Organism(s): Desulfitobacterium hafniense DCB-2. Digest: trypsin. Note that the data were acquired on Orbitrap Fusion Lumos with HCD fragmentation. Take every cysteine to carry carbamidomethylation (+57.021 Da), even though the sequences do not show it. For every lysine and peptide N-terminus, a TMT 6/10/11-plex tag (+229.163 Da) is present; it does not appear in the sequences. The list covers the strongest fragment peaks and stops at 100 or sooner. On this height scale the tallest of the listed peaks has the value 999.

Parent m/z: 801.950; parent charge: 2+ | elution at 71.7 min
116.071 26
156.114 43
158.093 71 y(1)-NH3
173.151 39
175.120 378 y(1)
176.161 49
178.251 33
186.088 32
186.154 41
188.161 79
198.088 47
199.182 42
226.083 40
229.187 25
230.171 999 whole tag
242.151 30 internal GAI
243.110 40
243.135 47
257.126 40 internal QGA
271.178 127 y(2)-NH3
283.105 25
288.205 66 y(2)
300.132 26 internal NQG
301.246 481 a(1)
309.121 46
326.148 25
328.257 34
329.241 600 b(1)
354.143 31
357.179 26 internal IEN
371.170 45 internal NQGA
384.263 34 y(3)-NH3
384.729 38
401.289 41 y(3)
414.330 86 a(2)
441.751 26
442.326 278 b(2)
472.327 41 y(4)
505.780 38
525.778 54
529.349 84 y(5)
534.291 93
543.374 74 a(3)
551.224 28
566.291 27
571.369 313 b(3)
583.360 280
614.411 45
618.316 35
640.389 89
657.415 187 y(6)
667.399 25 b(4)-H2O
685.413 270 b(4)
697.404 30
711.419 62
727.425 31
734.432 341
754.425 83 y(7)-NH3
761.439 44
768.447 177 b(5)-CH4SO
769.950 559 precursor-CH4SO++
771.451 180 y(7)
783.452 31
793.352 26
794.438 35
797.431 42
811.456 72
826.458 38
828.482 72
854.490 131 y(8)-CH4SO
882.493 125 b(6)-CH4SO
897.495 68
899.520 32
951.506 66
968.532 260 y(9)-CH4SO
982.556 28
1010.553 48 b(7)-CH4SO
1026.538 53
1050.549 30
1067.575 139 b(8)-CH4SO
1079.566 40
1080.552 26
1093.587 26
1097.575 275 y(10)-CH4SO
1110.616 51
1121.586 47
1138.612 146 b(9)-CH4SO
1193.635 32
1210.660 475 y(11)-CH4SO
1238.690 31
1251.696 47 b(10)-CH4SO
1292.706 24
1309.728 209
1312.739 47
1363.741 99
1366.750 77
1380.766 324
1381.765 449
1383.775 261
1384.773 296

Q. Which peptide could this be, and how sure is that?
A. VIENM[Oxidation]NQGAIIR
Reliability: 99%

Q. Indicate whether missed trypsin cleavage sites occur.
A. Count: 0.

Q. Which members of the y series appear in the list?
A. y1, y2, y3, y4, y5, y6 and y7.